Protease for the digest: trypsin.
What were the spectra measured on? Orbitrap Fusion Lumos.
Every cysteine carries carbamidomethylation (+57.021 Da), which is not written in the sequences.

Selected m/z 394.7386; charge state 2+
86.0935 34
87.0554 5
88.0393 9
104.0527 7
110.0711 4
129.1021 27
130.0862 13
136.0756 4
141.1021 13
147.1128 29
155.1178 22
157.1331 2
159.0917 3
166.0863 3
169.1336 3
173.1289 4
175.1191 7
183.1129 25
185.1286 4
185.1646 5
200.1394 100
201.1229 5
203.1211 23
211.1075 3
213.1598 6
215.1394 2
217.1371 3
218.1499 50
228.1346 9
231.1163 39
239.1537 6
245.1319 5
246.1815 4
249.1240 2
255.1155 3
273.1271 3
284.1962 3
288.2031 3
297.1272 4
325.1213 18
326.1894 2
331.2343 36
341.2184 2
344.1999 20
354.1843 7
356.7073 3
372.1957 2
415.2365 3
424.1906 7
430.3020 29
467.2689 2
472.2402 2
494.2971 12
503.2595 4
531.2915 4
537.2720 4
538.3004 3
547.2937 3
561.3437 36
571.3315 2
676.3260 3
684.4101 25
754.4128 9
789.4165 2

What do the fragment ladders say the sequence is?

A precursor at m/z 394.7386 with charge 2+ means a neutral mass of 787.463 Da.

The y series goes from the C-terminus, and its starting value is water plus a proton (19.018):
y1 147.1128: +128.0950 = K
y2 218.1499: +71.0371 = A
y3 331.2343: +113.0844 = L/I
y4 430.3020: +99.0677 = V
y5 561.3437: +131.0417 = M
What remains between the final y ion and the whole peptide (MH+)? 227.13 = a gap that may be A + R, or L/I + N, or Q + V (this step gives no order)

Start at 1.007 (a proton) and follow the b series from the N-terminus:
b2 228.1346: +227.1273 = a gap that may be A + R, or L/I + N, or Q + V (this step gives no order)
b ion 571.3315: +343.1969 = a gap, not read here
From the final b ion to the whole peptide (MH+ minus water): 199.13 = a gap that may be A + K (this step gives no order)

Result: [227.1273]MVLAK, incomplete where a mass is shown. L is written for L/I.

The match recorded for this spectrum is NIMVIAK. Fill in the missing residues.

- NI: calculated 227.127, observed 227.1273
Total: 787.463 Da calculated, 787.463 Da from the precursor.

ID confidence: 98%
Labelled peaks:
a_1: 87.0554
Imm-M: 104.0527
y_1-H2O: 129.1021
y_1-NH3: 130.0862
y_1: 147.1128
internal IA-CO: 157.1331
internal IA: 185.1286
internal VI-CO: 185.1646
a_2: 200.1394
y_2-NH3: 201.1229
internal MV-CO: 203.1211
b_2-NH3: 211.1075
internal VI: 213.1598
internal IM-CO: 217.1371
y_2: 218.1499
b_2: 228.1346
internal MV: 231.1163
internal IM: 245.1319
internal VIA: 284.1962
y_3: 331.2343
internal IMV: 344.1999
internal MVIA: 415.2365
y_4: 430.3020
y_5: 561.3437
b_5: 571.3315